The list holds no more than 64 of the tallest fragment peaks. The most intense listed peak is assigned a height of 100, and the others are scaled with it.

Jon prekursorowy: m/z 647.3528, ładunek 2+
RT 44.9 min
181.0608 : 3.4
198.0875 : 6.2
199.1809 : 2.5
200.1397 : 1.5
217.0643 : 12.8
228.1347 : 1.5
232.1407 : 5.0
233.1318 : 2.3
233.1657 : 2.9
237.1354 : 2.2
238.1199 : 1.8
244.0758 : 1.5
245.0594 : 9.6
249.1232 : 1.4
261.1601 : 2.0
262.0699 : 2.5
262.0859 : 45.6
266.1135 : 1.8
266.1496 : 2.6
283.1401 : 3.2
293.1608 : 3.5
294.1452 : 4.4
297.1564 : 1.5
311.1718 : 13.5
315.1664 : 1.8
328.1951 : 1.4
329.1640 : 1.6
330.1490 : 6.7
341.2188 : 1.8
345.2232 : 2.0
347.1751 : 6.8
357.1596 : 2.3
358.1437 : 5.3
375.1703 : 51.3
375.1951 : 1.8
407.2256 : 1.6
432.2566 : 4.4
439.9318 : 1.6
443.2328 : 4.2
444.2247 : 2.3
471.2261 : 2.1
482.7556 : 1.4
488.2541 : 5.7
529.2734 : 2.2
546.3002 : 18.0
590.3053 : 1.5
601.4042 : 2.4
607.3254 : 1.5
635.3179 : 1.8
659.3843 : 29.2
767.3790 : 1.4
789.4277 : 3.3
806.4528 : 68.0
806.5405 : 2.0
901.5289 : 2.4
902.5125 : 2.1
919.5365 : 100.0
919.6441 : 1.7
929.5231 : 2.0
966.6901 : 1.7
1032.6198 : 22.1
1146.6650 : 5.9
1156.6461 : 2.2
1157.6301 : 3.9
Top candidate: M(+15.99)NILFINSIGR
Match confidence: 99%
Modified residues: oxidation on M1
Monoisotopic mass: 1292.6911 Da
Error: -0.0 ppm
Cleavages seen: 9 of 10
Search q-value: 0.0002
Source protein: Glycosyl transferase (CT0224, Q8KFU7)
Organism: Chlorobaculum tepidum
Order not fixed by the main ion series: G10-R11
Peak identities:
181.0608 : 3.4 ?
198.0875 : 6.2 b2-CH4SO
199.1809 : 2.5 ?
200.1397 : 1.5 int(NI-CO)
217.0643 : 12.8 ?
228.1347 : 1.5 int(NI)
232.1407 : 5.0 y2
233.1318 : 2.3 ?
233.1657 : 2.9 int(LF-CO)
237.1354 : 2.2 ?
238.1199 : 1.8 ?
244.0758 : 1.5 b2-H2O
245.0594 : 9.6 b2-NH3
249.1232 : 1.4 ?
261.1601 : 2.0 int(LF)
262.0699 : 2.5 ?
262.0859 : 45.6 b2
266.1135 : 1.8 ?
266.1496 : 2.6 ?
283.1401 : 3.2 ?
293.1608 : 3.5 ?
294.1452 : 4.4 ?
297.1564 : 1.5 int(INS-H2O)
311.1718 : 13.5 b3-CH4SO
315.1664 : 1.8 int(INS)
328.1951 : 1.4 y3-NH3
329.1640 : 1.6 ?
330.1490 : 6.7 ?
341.2188 : 1.8 int(NIL)
345.2232 : 2.0 y3
347.1751 : 6.8 a3
357.1596 : 2.3 b3-H2O
358.1437 : 5.3 b3-NH3
375.1703 : 51.3 b3
375.1951 : 1.8 ?
407.2256 : 1.6 ?
432.2566 : 4.4 y4
439.9318 : 1.6 ?
443.2328 : 4.2 ?
444.2247 : 2.3 ?
471.2261 : 2.1 b4-NH3
482.7556 : 1.4 ?
488.2541 : 5.7 b4
529.2734 : 2.2 y5-NH3
546.3002 : 18.0 y5
590.3053 : 1.5 ?
601.4042 : 2.4 ?
607.3254 : 1.5 a5
635.3179 : 1.8 b5
659.3843 : 29.2 y6
767.3790 : 1.4 ?
789.4277 : 3.3 y7-NH3
806.4528 : 68.0 y7
806.5405 : 2.0 ?
901.5289 : 2.4 y8-H2O
902.5125 : 2.1 y8-NH3
919.5365 : 100.0 y8
919.6441 : 1.7 ?
929.5231 : 2.0 ?
966.6901 : 1.7 ?
1032.6198 : 22.1 y9
1146.6650 : 5.9 y10
1156.6461 : 2.2 ?
1157.6301 : 3.9 ?

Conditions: Species sampled: Chlorobaculum tepidum TLS. Sample conditions: material: extracellular sulfur globules; time: 40 hours post incubation. The sample was digested using trypsin. Fragmentation: HCD.